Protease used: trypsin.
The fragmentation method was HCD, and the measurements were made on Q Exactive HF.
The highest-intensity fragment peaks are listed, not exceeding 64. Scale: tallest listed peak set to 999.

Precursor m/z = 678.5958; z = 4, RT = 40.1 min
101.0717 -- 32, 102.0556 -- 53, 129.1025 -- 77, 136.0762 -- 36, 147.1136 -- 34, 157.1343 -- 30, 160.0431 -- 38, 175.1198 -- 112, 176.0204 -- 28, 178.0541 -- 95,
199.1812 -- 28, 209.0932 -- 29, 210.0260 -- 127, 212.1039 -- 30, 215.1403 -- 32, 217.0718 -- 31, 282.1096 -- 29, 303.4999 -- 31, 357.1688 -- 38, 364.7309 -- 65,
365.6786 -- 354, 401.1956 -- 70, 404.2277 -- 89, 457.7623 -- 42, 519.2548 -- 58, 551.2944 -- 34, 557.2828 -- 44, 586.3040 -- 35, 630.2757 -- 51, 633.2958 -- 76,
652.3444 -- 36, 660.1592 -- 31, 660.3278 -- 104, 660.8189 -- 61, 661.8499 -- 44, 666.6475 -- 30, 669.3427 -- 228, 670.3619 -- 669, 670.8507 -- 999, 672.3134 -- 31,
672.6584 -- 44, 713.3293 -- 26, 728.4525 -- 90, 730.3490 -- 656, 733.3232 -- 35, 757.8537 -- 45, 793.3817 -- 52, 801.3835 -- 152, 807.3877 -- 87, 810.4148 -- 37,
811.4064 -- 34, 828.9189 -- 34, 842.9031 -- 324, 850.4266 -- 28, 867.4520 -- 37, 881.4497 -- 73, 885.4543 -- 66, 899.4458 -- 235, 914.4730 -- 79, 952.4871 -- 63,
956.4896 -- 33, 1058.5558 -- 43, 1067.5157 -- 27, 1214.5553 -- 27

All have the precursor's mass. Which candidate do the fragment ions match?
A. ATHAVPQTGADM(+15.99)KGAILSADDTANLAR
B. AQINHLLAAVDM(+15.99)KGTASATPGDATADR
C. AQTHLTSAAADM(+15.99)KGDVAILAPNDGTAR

C

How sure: confident, 99%
Peak annotations: Q immonium = 101.0717, y1 = 175.1198, internal PN = 212.1039, internal LT = 215.1403, y7-17^2+ = 357.1688, y7^2+ = 365.6786, y8^2+ = 401.1956, y4 = 404.2277, y5 = 519.2548, b5 = 551.2944, y6 = 633.2958, b6 = 652.3444, y7-17 = 713.3293, y7 = 730.3490, b15^2+ = 757.8537, b8-17 = 793.3817, y8 = 801.3835, b16^2+ = 807.3877, b8 = 810.4148, b17^2+ = 842.9031, b9 = 881.4497, b18^2+ = 899.4458, y9 = 914.4730, b10 = 952.4871, b11 = 1067.5157, b12 = 1214.5553